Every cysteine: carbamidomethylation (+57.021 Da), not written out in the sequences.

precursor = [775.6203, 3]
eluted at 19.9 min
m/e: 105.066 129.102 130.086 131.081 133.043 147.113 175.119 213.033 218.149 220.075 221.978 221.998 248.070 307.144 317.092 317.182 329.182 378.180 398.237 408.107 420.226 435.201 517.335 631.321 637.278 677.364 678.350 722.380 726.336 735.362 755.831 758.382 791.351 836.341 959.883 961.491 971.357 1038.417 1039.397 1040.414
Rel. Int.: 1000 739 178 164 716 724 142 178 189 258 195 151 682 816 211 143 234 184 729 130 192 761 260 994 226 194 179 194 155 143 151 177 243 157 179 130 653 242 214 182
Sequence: [Acetyl]-CTSCKKCCCSCCPVGCAK
How sure: 90%
Other contenders: -
Modified residues: acetylation on the N-terminus
Formula: C85H145N29O31S8
Calculated mass: 2323.8427 Da
Cleavages seen: 7 of 17
Marked peaks: 129.10 [y(1)-H2O], 130.09 [y(1)-NH3], 133.04 [imm(C(cam))], 147.11 [y(1)], 218.15 [y(2)], 378.18 [y(3)], 435.20 [y(4)], 631.32 [y(6)], 791.35 [y(7)], 1038.42 [y(9)]

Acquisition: Organism of origin: Homo sapiens. Sample conditions: material: liver tissue; method: LC-MS/MS, Q Exactive HF. For digestion, trypsin was used. The method of fragmentation was HCD.